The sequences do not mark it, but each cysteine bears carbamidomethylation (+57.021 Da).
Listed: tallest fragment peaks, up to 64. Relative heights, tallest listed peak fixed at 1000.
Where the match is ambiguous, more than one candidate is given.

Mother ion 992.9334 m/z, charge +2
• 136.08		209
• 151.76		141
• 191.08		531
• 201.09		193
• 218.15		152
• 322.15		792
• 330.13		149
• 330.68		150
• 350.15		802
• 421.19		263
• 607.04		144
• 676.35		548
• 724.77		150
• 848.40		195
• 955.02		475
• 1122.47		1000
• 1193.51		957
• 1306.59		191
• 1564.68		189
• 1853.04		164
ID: YWAEELANCGDSELEAK
Certainty: 99%
PTMs: only the fixed ones | Formula: C85H125N21O32S | Calculated monoisotopic mass: 1983.8520 Da | Precursor error: +0.1 ppm | Share of listed intensity explained: 76% | Backbone bonds with an ion: 8 of 16 | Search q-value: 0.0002 | Observed mass: 1983.852 Da
Peak annotations: 218.15 (y(2)), 676.35 (y(6)), 848.40 (y(8)), 1122.47 (y(10)), 1193.51 (y(11)), 1306.59 (y(12)), 1564.68 (y(14)), 350.15 (b(2)), 421.19 (b(3)), 322.15 (a(2)), 201.09 (AE internal), 330.13 (AEE internal), 136.08 (imm. Y)

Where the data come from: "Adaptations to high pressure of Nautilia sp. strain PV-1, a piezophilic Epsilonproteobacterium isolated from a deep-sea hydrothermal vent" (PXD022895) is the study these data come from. Taxon: Nautilia sp. PV-1. Conditions of this sample: strain: PV-1; material: cells; genome: NZ_CP026530. Enzyme used for proteolysis: trypsin. Data were collected on Q Exactive HF.